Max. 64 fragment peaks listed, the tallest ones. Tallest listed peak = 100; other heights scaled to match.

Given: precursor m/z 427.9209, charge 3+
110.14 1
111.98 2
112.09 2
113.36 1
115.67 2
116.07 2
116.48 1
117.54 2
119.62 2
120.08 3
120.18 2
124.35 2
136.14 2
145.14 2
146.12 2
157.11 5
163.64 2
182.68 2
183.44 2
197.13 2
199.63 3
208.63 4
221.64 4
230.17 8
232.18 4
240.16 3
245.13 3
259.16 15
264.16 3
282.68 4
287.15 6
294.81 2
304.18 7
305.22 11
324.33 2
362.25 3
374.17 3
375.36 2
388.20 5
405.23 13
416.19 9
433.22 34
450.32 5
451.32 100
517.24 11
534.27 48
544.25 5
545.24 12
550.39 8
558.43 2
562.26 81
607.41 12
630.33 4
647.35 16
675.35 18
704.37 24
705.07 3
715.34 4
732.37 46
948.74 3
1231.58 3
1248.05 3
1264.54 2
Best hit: RFEELGVK(tmtpro)
Estimated confidence: 99%
Modifications: a TMTpro tag on K8; Molecular formula: C52[13C]7H97N13[15N]2O16; Precursor error: -0.4 ppm; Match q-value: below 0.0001; From protein: Lactoylglutathione lyase (Glo1, Q9CPU0); Protein positions: 141-148; Order not shown by the fragments: R1-F2
Fragment annotation:
mz,ion
112.09,R-NH3 immonium
120.08,F immonium
287.15,b2-NH3
304.18,b2
305.22,cleaved tag
405.23,a3
416.19,b3-NH3
433.22,b3
451.32,y1
534.27,a4
544.25,b4-H2O
545.24,b4-NH3
550.39,y2
562.26,b4
607.41,y3
647.35,a5
675.35,b5
704.37,a6
715.34,b6-NH3
732.37,b6

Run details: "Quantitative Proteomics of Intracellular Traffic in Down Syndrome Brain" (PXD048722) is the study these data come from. The origin of the sample is Mus musculus. Experimental condition: strain: Ts65Dn x B6C3F1 offspring; material: cerebral cortex synaptic fraction; extract: Triton-insoluble synaptic fraction. Cleavage enzyme: trypsin. Instrument for these spectra: Orbitrap Fusion.